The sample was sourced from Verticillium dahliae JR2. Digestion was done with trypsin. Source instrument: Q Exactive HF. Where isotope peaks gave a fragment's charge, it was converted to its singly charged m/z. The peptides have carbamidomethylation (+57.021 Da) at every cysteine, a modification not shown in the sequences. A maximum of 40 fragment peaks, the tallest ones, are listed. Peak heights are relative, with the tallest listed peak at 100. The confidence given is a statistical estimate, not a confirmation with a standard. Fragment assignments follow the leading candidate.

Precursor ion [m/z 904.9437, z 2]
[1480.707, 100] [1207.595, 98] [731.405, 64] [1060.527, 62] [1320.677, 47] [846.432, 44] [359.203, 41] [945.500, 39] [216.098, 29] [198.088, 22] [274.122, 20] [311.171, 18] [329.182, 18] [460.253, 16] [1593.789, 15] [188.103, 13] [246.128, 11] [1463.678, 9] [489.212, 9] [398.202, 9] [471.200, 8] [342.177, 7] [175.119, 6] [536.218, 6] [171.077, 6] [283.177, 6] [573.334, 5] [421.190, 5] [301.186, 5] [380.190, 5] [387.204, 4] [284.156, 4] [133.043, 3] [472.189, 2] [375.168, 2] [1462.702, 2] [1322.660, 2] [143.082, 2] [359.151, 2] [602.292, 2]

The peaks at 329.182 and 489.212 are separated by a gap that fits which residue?
The interval measures 160.030 and matches cysteine (C) with carbamidomethylation, residue mass 160.031.

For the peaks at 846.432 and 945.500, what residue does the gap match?
The residue matching the gap of 99.068 is valine (V), residue mass 99.068.

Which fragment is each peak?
[(175.119, "y1+ +R"), (359.203, "y3+ +PS"), (460.253, "y4+ +T"), (573.334, "y5+ +L"), (731.405, "y7+ +GT"), (846.432, "y8+ +D"), (945.500, "y9+ +V"), (1060.527, "y10+ +D"), (1207.595, "y11+ +F"), (1320.677, "y12+ +L"), (1480.707, "y13+ +C"), (1593.789, "y14+ +I"), (216.098, "b2+ +NT"), (329.182, "b3+ +I"), (489.212, "b4+ +C"), (602.292, "b5+ +L"), (342.177, "y3-NH3+"), (1462.702, "y13-H2O+"), (1463.678, "y13-NH3+"), (198.088, "b2-H2O+"), (311.171, "b3-H2O+"), (471.200, "b4-H2O+"), (472.189, "b4-NH3+"), (188.103, "a2+"), (301.186, "a3+"), (246.128, "int IC-CO"), (274.122, "int IC"), (375.168, "int TIC"), (387.204, "int ICL"), (421.190, "int CLF"), (536.218, "int CLFD"), (133.043, "C(cam) immonium")]

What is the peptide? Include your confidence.
NTICLFDVDGTLTPSR (prob. 0.99)

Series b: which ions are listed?
b2, b3, b4 and b5.

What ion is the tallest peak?
The peak at m/z 1480.707 is y13+: the last 13 residues (CLFDVDGTLTPSR), charge 1+.

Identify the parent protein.
Phosphomannomutase (BJF96_g2019, A0AA44WPT9), residues 24 to 39; the same sequence is also encoded elsewhere (other genes: 1).

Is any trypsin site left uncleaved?
The peptide contains none.